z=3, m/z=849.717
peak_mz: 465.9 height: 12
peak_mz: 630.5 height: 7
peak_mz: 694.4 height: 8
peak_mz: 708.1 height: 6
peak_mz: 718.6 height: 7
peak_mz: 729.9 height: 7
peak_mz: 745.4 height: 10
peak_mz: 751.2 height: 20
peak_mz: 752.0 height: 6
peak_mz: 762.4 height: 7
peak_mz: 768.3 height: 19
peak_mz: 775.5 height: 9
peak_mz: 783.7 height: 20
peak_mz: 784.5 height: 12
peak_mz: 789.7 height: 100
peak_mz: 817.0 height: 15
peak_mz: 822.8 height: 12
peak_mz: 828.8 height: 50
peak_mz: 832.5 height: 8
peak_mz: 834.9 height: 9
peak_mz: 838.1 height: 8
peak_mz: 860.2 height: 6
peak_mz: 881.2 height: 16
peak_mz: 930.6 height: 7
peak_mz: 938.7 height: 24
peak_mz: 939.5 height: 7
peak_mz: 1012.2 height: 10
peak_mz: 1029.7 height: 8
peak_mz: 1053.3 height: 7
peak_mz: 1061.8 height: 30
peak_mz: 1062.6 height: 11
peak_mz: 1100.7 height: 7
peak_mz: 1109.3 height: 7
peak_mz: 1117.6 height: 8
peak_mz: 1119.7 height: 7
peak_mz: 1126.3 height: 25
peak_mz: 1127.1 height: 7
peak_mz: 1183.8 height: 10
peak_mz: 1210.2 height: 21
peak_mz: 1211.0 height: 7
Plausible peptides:
1. KSDQSRLDSELKNMQDM[+15.9949]VEDY, 98%
Modified residues: oxidation on M17
Elemental formula: C103H167N29O42S2
Calculated monoisotopic mass: 2546.1265 Da
Share of listed intensity explained: 54%
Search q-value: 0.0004
From protein: Keratin, type II cytoskeletal 1 (KRT1, P04264)
Species: Homo sapiens
Observed mass: 2546.129 Da
Fragment annotation:
peak_mz: 465.9 height: 12 label: b8(2+)
peak_mz: 630.5 height: 7 label: b11(2+)
peak_mz: 694.4 height: 8 label: b12(2+)
peak_mz: 708.1 height: 6 label: ?
peak_mz: 718.6 height: 7 label: ?
peak_mz: 729.9 height: 7 label: ?
peak_mz: 745.4 height: 10 label: ?
peak_mz: 751.2 height: 20 label: b19(3+) or b13(2+)
peak_mz: 752.0 height: 6 label: ?
peak_mz: 762.4 height: 7 label: ?
peak_mz: 768.3 height: 19 label: ?
peak_mz: 775.5 height: 9 label: ?
peak_mz: 783.7 height: 20 label: ?
peak_mz: 784.5 height: 12 label: ?
peak_mz: 789.7 height: 100 label: b20(3+)
peak_mz: 817.0 height: 15 label: b14(2+)
peak_mz: 822.8 height: 12 label: ?
peak_mz: 828.8 height: 50 label: ?
peak_mz: 832.5 height: 8 label: ?
peak_mz: 834.9 height: 9 label: ?
peak_mz: 838.1 height: 8 label: ?
peak_mz: 860.2 height: 6 label: ?
peak_mz: 881.2 height: 16 label: b15(2+)
peak_mz: 930.6 height: 7 label: b8
peak_mz: 938.7 height: 24 label: b16(2+)
peak_mz: 939.5 height: 7 label: ?
peak_mz: 1012.2 height: 10 label: b17(2+)
peak_mz: 1029.7 height: 8 label: ?
peak_mz: 1053.3 height: 7 label: ?
peak_mz: 1061.8 height: 30 label: b18(2+)
peak_mz: 1062.6 height: 11 label: ?
peak_mz: 1100.7 height: 7 label: ?
peak_mz: 1109.3 height: 7 label: y18(2+)
peak_mz: 1117.6 height: 8 label: ?
peak_mz: 1119.7 height: 7 label: ?
peak_mz: 1126.3 height: 25 label: b19(2+)
peak_mz: 1127.1 height: 7 label: ?
peak_mz: 1183.8 height: 10 label: b20(2+)
peak_mz: 1210.2 height: 21 label: y20(2+)
peak_mz: 1211.0 height: 7 label: ?

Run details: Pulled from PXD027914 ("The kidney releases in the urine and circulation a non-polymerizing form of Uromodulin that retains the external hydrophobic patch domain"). The sample comes from Homo sapiens. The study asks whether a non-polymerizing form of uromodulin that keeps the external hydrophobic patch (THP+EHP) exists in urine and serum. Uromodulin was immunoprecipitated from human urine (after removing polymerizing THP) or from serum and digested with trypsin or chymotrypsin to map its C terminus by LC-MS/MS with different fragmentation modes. The sample: method: Orbitrap Fusion Lumos, chymotrypsin digest, CID. The digestion used chymotrypsin. Fragmentation method: CID. Fragment m/z values are accurate only to about 0.5.